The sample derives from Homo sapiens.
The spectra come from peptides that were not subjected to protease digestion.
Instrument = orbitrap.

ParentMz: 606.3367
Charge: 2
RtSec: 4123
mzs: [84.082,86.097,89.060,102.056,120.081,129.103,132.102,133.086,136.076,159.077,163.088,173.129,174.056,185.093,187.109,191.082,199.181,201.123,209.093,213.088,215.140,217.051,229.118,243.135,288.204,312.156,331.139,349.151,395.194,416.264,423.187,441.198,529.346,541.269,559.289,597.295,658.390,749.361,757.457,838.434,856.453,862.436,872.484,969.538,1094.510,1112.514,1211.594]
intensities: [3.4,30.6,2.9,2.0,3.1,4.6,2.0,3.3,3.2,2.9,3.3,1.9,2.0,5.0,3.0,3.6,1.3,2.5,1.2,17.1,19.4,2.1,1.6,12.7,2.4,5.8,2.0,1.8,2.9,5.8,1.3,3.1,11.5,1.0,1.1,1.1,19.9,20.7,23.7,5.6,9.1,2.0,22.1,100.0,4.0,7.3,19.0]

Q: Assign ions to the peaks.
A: 132.102 -> y1 +I | 288.204 -> y2 +R | 416.264 -> y3 +Q | 529.346 -> y4 +L | 658.390 -> y5 +E | 757.457 -> y6 +V | 872.484 -> y7 +D | 969.538 -> y8 +P | 243.135 -> b2 +IE | 215.140 -> a2 | 185.093 -> PD-CO internal | 201.123 -> VE-CO internal | 213.088 -> PD internal | 229.118 -> VE internal | 312.156 -> PDV internal | 441.198 -> EPDV internal | 86.097 -> immonium L/I | 102.056 -> immonium E

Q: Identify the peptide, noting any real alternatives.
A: IEPDVELQRI
Posterior probability: 0.99

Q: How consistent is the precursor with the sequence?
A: m/z (calc) = 606.3352; error = +2.6 ppm.

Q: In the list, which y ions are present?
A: y1, y2, y3, y4, y5, y6, y7 and y8.

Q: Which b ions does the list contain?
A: b2.